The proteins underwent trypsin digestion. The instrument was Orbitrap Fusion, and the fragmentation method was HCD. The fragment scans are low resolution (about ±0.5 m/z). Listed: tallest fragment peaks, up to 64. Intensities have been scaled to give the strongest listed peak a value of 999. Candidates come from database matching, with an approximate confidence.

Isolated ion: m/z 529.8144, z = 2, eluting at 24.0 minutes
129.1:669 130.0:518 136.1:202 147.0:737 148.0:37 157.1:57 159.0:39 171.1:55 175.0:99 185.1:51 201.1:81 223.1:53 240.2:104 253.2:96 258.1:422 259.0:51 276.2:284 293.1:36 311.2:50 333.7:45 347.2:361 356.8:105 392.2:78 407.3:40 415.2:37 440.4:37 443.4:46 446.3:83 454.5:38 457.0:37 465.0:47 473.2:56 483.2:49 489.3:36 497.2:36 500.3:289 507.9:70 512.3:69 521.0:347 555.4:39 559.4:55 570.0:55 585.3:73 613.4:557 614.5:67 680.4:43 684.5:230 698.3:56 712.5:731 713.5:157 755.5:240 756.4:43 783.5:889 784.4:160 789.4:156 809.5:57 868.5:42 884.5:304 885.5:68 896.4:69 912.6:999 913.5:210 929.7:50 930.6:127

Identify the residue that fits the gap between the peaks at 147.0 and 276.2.
Difference 129.2, in line with glutamate (E) (residue mass 129.0).

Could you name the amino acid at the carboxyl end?
Lysine, written K.

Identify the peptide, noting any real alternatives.
  IRTEIVAEK 0.99

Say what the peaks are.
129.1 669 y1-18
130.0 518 unassigned
136.1 202 unassigned
147.0 737 y1
148.0 37 unassigned
157.1 57 unassigned
159.0 39 unassigned
171.1 55 unassigned
175.0 99 unassigned
185.1 51 unassigned
201.1 81 unassigned
223.1 53 unassigned
240.2 104 unassigned
253.2 96 b2-17
258.1 422 unassigned
259.0 51 unassigned
276.2 284 y2
293.1 36 unassigned
311.2 50 unassigned
333.7 45 unassigned
347.2 361 y3
356.8 105 b6(2+)
392.2 78 unassigned
407.3 40 unassigned
415.2 37 unassigned
440.4 37 unassigned
443.4 46 unassigned
446.3 83 y4
454.5 38 unassigned
457.0 37 unassigned
465.0 47 unassigned
473.2 56 unassigned
483.2 49 b4-17
489.3 36 unassigned
497.2 36 unassigned
500.3 289 b4
507.9 70 unassigned
512.3 69 unassigned
521.0 347 precursor-18(2+)
555.4 39 unassigned
559.4 55 y5
570.0 55 unassigned
585.3 73 unassigned
613.4 557 b5
614.5 67 b5 M+1
680.4 43 unassigned
684.5 230 a6
698.3 56 unassigned
712.5 731 b6
713.5 157 b6 M+1
755.5 240 a7
756.4 43 unassigned
783.5 889 b7
784.4 160 b7 M+1
789.4 156 y7
809.5 57 unassigned
868.5 42 unassigned
884.5 304 unassigned
885.5 68 unassigned
896.4 69 unassigned
912.6 999 b8
913.5 210 b8 M+1
929.7 50 unassigned
930.6 127 unassigned